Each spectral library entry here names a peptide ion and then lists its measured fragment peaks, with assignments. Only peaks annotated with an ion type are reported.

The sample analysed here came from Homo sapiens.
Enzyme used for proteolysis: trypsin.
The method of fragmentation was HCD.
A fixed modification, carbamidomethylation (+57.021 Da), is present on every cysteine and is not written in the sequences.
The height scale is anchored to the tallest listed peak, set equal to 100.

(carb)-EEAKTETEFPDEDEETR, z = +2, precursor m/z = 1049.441
• [145.061, 7] <a1>
• [173.056, 46] <b1>
• [175.119, 12] <y1>
• [200.139, 39] <int(AK)>
• [231.098, 10] <int(TE)>
• [259.093, 8] <int(EE)>
• [276.167, 30] <y2>
• [302.098, 61] <b2>
• [373.135, 30] <b3>
• [405.209, 8] <y3>
• [534.251, 39] <y4>
• [602.277, 11] <b5>
• [649.277, 14] <y5>
• [731.322, 8] <b6>
• [778.320, 44] <y6>
• [863.380, 9] <y14^2>
• [893.350, 8] <y7>
• [990.399, 100] <y8>
• [1040.935, 7] <parent-17^2>
• [1137.468, 66] <y9>
• [1266.513, 24] <y10>
• [1367.558, 62] <y11>
• [1478.590, 9] <y12-18>
• [1479.584, 11] <y12-17>
• [1496.603, 44] <y12>
• [1579.627, 12] <y13-18>
• [1597.648, 96] <y13>
• [1725.733, 12] <y14>
Match probability: 0.99